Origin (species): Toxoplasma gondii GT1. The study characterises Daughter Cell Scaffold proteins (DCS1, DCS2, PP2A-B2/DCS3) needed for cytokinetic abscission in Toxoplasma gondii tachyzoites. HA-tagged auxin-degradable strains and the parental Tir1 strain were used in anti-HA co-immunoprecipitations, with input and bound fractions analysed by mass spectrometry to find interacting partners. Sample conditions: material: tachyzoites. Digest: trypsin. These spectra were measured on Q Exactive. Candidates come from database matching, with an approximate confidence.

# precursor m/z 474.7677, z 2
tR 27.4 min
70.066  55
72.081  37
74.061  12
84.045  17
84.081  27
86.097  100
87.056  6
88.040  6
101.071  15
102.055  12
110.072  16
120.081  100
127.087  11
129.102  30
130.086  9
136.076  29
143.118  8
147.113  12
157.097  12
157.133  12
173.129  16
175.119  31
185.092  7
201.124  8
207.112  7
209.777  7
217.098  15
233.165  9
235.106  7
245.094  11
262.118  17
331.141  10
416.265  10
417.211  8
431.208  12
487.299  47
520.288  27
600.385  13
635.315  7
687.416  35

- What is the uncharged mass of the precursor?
  947.521 Da, found by subtracting 1.00728 from the m/z and multiplying the difference by 2.

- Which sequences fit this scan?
  FNSIALQR, probability 0.99

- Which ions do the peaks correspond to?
  immonium Q-NH3 = 84.045; immonium L/I = 86.097; immonium N = 87.056; immonium Q = 101.071; immonium F = 120.081; internal SI-CO = 173.129; y1+ = 175.119; internal SI = 201.124; b2-NH3+ = 245.094; b2+ = 262.118; b3-H2O+ = 331.141; y3+ = 416.265; y4+ = 487.299; y5+ = 600.385; y6+ = 687.416

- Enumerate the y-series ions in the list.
  y1, y3, y4, y5 and y6.

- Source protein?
  Putative adenylate cyclase (TGGT1_270865, S7WDA0), residues 1802 to 1809.

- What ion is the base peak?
  m/z 86.097 corresponds to immonium L/I, i.e. the immonium ion of leucine or isoleucine.